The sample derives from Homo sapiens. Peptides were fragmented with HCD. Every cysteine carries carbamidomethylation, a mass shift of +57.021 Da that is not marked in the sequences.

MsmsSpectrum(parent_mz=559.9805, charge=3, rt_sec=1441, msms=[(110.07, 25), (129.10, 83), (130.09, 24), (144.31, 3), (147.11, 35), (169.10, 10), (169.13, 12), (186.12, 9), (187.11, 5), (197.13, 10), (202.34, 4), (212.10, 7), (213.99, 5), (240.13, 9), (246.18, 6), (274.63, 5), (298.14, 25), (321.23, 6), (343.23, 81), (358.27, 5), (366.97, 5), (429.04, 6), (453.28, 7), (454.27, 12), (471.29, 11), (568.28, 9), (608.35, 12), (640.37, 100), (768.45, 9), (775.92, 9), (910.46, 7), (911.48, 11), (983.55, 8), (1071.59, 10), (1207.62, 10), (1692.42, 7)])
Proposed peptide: KGTALHSSQKPAEPVK
Confidence: very strong, 99%
Formula: C73H124N22O23; Calculated monoisotopic mass: 1676.9210 Da; Precursor mass error: -0.8 ppm; Bonds covered: 9 of 15; Source protein: Serine/threonine-protein kinase 25 (STK25, O00506); Position in protein: 335-350; Organism: Homo sapiens; Measured neutral mass: 1676.920 Da; Order not shown by the fragments: K1-G2, T3-L5, S8-Q9, P11-E13
Marked peaks:
  110.07 immonium H
  129.10 y1-H2O
  130.09 y1-NH3
  147.11 y1
  169.10 b2-NH3
  169.13 internal-PV-CO
  186.12 b2
  197.13 internal-PV
  246.18 y2
  298.14 internal-PAE
  343.23 y3
  453.28 b5-H2O
  454.27 b5-NH3
  471.29 b5
  608.35 b6
  640.37 y6
  768.45 y7
  910.46 b9
  983.55 y9